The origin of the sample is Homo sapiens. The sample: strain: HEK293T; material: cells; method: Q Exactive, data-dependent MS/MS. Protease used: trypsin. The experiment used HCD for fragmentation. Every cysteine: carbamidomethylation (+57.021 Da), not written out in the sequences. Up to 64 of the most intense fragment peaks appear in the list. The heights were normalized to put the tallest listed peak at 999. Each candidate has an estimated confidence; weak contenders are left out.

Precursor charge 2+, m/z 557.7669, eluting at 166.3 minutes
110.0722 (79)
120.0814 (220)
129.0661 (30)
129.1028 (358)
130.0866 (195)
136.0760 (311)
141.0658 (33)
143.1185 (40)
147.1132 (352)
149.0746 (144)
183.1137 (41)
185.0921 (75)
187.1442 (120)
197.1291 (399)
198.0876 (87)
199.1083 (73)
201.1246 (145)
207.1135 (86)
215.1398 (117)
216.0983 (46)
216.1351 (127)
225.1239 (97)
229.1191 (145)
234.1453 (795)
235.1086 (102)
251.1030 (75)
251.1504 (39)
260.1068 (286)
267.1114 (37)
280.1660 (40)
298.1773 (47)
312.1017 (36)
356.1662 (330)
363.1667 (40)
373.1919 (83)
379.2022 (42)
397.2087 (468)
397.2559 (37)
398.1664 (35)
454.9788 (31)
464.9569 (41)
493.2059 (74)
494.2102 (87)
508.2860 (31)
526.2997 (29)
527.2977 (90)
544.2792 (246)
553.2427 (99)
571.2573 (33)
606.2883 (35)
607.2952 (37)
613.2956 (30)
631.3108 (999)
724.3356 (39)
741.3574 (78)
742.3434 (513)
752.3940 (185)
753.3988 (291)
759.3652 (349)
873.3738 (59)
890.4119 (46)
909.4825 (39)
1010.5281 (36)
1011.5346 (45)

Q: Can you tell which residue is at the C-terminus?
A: K, lysine.

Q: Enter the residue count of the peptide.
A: Residues: 9.

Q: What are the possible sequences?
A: (-17.03)-QLMQSFYSK
Confidence in the match: 0.99

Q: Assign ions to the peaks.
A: {"147.1132": "y_1 +K", "234.1453": "y_2 +S", "397.2087": "y_3 +Y", "544.2792": "y_4 +F", "631.3108": "y_5 +S", "759.3652": "y_6 +Q", "890.4119": "y_7 +M", "225.1239": "b_2 +(-17.03)-QL", "356.1662": "b_3 +M", "571.2573": "b_5 +QS", "129.1028": "y_1-H2O", "130.0866": "y_1-NH3", "216.1351": "y_2-H2O", "379.2022": "y_3-H2O", "613.2956": "y_5-H2O", "741.3574": "y_6-H2O", "742.3434": "y_6-NH3", "873.3738": "y_7-NH3", "207.1135": "b_2-H2O", "553.2427": "b_5-H2O", "197.1291": "a_2", "198.0876": "internal QS-H2O", "216.0983": "internal QS", "235.1086": "internal SF", "251.1030": "internal YS", "260.1068": "internal MQ", "363.1667": "internal QSF", "373.1919": "internal LMQ", "494.2102": "internal MQSF", "120.0814": "imm F", "136.0760": "imm Y"}

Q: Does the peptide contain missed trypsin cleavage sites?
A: It has none.

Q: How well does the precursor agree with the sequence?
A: Compared with the calculated m/z (557.7655), the error amounts to +2.5 ppm.

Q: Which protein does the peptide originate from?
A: Homeobox protein cut-like 1 (CUX1, P39880), residues 487 to 495.

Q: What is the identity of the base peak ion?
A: m/z 631.3108: y_5, the last 5 residues (SFYSK), charge 1+.